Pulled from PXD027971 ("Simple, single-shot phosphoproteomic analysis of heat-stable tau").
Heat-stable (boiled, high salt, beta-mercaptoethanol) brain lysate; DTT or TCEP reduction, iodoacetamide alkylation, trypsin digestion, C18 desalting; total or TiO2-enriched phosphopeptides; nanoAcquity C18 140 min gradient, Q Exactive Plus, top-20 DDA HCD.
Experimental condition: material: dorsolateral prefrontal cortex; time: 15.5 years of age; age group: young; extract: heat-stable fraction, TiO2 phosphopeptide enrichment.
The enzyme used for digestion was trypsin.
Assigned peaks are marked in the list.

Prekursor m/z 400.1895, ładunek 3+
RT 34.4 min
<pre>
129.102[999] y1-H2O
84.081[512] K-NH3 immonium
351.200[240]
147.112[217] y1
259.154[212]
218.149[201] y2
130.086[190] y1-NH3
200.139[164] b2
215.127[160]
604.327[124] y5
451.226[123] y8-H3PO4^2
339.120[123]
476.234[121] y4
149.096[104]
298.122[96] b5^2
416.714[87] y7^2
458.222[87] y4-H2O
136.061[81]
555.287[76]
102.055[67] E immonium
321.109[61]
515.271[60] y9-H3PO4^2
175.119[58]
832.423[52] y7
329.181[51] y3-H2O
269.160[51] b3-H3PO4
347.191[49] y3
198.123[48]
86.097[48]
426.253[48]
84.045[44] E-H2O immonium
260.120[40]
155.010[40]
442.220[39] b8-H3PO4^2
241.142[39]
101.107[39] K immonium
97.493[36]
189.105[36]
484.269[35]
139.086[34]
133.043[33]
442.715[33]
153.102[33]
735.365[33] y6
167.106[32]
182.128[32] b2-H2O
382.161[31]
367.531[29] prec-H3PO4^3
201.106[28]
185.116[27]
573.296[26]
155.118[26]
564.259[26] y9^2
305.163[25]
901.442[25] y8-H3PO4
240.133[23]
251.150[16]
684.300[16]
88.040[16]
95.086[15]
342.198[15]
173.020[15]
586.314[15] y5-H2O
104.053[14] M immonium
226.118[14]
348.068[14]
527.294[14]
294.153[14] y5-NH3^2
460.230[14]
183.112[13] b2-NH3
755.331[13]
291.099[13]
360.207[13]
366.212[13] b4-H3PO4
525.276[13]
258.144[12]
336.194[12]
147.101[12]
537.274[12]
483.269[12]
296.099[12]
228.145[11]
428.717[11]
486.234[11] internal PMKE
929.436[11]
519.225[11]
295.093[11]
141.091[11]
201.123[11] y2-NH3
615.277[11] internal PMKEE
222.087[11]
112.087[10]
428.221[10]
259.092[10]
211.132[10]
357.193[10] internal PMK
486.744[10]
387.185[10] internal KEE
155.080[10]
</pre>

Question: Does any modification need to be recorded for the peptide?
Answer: Yes, the peptide has phosphorylation on S3.

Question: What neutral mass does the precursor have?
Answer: 1197.547 Da = 3 × (m/z − 1.00728).

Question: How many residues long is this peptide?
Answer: It has 10 residues.

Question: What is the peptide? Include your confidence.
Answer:
- AKS[+79.9663]PMKEEAK 0.99

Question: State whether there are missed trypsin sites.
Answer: It contains 2, located after K2 and K6.